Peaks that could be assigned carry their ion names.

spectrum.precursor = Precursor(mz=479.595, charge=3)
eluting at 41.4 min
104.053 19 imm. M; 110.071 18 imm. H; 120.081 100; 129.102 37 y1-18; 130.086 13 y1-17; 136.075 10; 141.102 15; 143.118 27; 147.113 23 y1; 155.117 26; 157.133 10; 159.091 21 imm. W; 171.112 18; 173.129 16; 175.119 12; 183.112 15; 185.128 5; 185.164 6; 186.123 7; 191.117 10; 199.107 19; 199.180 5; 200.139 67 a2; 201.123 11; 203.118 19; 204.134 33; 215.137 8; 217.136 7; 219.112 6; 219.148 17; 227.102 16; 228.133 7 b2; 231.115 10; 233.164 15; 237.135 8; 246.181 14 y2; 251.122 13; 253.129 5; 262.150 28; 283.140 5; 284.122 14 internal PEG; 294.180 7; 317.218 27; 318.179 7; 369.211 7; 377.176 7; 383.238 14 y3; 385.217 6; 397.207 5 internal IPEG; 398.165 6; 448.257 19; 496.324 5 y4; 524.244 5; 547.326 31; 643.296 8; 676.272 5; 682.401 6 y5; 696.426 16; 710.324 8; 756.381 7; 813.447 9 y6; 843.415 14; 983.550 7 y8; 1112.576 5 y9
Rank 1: NIPEGIMWIHVK (99%)
Modifications: none; Monoisotopic mass: 1435.7646 Da; Share of listed intensity explained: 30%; Order not shown by the fragments: N1-I2, G5-I6

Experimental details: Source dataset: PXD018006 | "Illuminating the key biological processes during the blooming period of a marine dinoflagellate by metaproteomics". Organism of origin: Prorocentrum donghaiense. Conditions of this sample: material: cells (field phytoplankton); setting: coastal sea, dinoflagellate bloom area; extract: tryptic peptides, high-pH reversed-phase fraction. Digestion enzyme: trypsin. Instrument and fragmentation method: Q Exactive HF, HCD.